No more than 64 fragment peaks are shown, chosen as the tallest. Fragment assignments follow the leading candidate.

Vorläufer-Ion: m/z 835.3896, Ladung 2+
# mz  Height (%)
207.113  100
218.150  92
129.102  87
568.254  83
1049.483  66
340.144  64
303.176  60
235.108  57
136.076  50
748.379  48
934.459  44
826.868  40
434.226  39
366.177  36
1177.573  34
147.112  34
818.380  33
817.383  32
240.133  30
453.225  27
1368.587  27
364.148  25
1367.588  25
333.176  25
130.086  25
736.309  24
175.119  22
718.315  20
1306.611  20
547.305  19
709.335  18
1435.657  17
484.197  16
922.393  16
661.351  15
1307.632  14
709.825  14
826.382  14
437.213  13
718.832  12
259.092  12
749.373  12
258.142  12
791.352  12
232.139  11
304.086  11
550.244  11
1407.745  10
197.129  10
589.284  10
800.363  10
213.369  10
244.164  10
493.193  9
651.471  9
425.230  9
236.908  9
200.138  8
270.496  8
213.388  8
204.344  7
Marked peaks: y1 +K at 147.112 | y2 +A at 218.150 | y3 +D at 333.176 | y4 +T at 434.226 | y5 +L at 547.305 | y6 +N at 661.351 | y7 +S at 748.379 | y8 +W at 934.459 | y9 +D at 1049.483 | y10 +K at 1177.573 | y10 2+ at 589.284 | y11 +E at 1306.611 | y12 +E at 1435.657 | b2 +AY at 235.108 | b3 +E at 364.148 | b4 +E at 493.193 | b6 +KD at 736.309 | b7 +W at 922.393 | y1-H2O at 129.102 | y1-NH3 at 130.086 | y2-H2O at 200.138 | y7-NH3 2+ at 366.177 | y12-H2O 2+ at 709.335 | y12-NH3 2+ at 709.825 | y13-NH3 2+ at 791.352 | b6-H2O at 718.315 | a2 at 207.113 | precursor-H2O 2+ at 826.382 | precursor-NH3 2+ at 826.868 | EK-H2O internal at 240.133 | EK internal at 258.142 | EE internal at 259.092 | Y immonium at 136.076
Match: AYEEKDWSNLTDAK, 0.99
Mods: none; Molecular formula: C73H108N18O27; Calculated monoisotopic mass: 1668.7631 Da; Precursor error: +0.9 ppm; Intensity explained: 65%; Bonds covered: 12 of 13; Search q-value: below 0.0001; Neutral mass: 1668.765 Da; Order taken from the database: A1-Y2

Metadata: Origin (species): Maribacter sp. MAR_2009_72. Conditions of this sample: strain: MAR_2009_72 (DSM 29384); material: cells; medium: HaHa_100V with 0.3 g/L casamino acids; treatment: galactose; dose: 2 g/L; time: harvest at OD600 0.25. The protein sample was treated with trypsin for digestion. Recorded with HCD fragmentation (instrument: Q Exactive HF).